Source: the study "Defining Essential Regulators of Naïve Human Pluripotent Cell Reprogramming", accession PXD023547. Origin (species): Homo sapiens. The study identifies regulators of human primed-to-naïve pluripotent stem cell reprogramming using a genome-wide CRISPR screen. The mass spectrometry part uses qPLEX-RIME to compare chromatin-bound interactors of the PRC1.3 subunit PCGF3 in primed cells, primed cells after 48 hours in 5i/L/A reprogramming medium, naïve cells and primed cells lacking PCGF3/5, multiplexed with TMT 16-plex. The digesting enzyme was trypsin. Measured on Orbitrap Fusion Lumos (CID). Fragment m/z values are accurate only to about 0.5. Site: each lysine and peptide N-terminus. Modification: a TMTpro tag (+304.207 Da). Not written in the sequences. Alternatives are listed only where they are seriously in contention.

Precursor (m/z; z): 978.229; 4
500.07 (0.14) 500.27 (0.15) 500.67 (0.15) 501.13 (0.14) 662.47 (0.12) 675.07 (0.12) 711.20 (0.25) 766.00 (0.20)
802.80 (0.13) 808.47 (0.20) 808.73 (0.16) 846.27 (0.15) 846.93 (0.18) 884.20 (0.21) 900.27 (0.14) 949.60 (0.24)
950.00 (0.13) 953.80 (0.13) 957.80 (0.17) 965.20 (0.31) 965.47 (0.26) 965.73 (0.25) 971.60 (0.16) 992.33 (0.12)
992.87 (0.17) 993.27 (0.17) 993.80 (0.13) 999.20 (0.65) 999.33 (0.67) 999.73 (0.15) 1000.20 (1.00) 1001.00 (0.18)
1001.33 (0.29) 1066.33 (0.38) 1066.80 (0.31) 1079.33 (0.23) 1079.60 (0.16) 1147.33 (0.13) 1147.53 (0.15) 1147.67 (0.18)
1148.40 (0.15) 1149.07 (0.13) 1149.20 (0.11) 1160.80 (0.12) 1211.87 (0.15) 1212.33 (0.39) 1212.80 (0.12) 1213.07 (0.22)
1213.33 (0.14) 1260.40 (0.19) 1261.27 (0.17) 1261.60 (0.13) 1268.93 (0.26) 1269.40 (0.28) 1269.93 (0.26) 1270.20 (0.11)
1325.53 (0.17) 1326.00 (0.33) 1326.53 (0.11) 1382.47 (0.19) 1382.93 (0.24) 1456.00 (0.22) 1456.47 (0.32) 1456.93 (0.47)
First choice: unassigned
Precursor neutral mass: 3908.887 Da